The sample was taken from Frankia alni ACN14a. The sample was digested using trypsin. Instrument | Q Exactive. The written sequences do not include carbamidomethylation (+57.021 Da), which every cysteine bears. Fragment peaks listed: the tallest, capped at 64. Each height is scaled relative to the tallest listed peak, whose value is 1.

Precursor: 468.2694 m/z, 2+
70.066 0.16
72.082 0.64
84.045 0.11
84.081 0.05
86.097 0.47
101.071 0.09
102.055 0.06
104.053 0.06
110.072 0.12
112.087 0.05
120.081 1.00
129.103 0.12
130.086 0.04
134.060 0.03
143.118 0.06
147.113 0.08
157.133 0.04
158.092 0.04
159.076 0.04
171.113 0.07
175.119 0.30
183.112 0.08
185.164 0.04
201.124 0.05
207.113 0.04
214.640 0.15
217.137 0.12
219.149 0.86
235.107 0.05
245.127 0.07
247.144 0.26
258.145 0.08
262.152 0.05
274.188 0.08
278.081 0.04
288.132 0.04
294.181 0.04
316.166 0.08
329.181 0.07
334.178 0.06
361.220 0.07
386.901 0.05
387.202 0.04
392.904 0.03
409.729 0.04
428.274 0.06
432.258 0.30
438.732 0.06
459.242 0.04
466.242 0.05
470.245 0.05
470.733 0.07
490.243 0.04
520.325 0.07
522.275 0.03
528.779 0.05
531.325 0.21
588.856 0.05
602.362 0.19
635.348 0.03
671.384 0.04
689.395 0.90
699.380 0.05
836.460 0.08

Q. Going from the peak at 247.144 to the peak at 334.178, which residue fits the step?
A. Here the gap is 87.034, a match for serine (S) with its residue mass of 87.032.

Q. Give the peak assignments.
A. 175.119 (y1+); 262.152 (y2+); 361.220 (y3+); 432.258 (y4+); 531.325 (y5+); 602.362 (y6+); 689.395 (y7+); 836.460 (y8+); 247.144 (b2+); 334.178 (b3+); 158.092 (y1-NH3+); 245.127 (y2-NH3+); 671.384 (y7-H2O+); 409.729 (y8-H2O++); 316.166 (b3-H2O+); 387.202 (b4-H2O+); 219.149 (a2+); 143.118 (int. AV-CO); 159.076 (int. SA); 171.113 (int. AV); 207.113 (int. FS-CO); 235.107 (int. FS); 258.145 (int. SAV); 329.181 (int. SAVA); 72.082 (V immonium); 112.087 (R-NH3 immonium); 120.081 (F immonium)

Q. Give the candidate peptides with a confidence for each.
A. VFSAVAVSR
Reliability: secure